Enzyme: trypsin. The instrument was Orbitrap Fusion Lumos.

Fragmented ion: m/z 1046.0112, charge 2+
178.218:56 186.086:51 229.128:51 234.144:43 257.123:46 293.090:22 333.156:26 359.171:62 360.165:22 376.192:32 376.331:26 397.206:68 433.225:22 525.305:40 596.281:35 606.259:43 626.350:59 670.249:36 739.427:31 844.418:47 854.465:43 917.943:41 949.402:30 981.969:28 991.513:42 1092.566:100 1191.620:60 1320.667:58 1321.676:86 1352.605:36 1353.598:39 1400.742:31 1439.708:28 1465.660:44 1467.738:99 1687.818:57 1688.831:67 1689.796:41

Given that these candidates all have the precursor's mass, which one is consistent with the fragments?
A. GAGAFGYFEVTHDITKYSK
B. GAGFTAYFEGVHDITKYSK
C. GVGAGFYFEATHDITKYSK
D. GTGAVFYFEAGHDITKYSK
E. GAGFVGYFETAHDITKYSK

(A)
Number of matched b and y ions: 19 for A, 12 for B, 11 for C, 9 for D and 13 for E.

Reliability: 99%
Fragment assignments: y9 at 1092.566, y12 at 1467.738, y11+i at 1321.676, y3 at 397.206, y14+i at 1688.831, y10 at 1191.620, y5 at 626.350, y11 at 1320.667, y14 at 1687.818, b3 at 186.086, a4 at 229.128, y14^2 at 844.418, b4 at 257.123, b14 at 1465.660, y7 at 854.465, y2 at 234.144, b7-H2O at 606.259, y8 at 991.513, y15^2 at 917.943, y4 at 525.305, b13+i at 1353.598, b13 at 1352.605, y6 at 739.427, y17^2 at 981.969, internal-GAFG at 333.156